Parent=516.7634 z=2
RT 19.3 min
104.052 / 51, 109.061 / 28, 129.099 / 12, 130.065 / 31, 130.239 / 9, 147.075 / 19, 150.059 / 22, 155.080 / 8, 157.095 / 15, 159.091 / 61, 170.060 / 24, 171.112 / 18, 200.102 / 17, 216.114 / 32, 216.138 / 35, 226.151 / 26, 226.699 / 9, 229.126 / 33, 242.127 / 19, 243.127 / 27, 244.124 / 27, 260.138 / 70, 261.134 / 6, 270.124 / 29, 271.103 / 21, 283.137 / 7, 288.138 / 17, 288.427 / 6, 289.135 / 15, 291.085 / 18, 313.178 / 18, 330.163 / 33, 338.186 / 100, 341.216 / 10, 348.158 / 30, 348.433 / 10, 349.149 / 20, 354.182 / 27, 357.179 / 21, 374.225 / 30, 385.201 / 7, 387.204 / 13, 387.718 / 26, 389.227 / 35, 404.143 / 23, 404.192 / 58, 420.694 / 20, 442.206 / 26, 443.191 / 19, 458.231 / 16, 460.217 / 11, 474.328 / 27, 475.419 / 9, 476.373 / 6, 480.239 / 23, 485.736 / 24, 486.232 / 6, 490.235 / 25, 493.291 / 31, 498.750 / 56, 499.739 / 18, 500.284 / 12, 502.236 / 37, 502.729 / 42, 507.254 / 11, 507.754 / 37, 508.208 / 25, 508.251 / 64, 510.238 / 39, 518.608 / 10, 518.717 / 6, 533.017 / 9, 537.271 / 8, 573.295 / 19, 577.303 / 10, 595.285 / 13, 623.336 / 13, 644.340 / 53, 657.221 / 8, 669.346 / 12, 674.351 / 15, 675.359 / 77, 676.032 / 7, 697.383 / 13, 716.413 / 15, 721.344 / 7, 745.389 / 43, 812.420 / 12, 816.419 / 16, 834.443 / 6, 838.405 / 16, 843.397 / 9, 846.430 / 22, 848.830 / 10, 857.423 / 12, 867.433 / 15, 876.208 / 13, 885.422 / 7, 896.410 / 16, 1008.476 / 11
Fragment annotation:
150.06,y1 +M
348.16,y3 +PT
573.30,y5 +PK
644.34,y6 +A
745.39,y7 +T
846.43,y8 +T
288.14,b2 +WT
460.22,b4 +TA
270.12,b2-H2O
442.21,b4-H2O
260.14,a2
507.75,parent-H2O^2
508.25,parent-NH3^2
104.05,M immonium
159.09,W immonium
Interpretation: WTTAPKPTM
Confidence in the match: 0.99
Bonds covered: 6 of 8; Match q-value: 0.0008; Protein match: Glycine amidinotransferase, mitochondrial (GATM, P50440); Residues whose order the peaks leave open: P5-K6, P7-T8

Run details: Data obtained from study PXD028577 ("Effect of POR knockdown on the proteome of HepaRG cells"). Sample species: Homo sapiens. Recorded for this sample: strain: HepaRG; material: differentiated HepaRG cells. The protease used was trypsin. The instrument in this experiment was 6550 iFunnel Q-TOF LC/MS.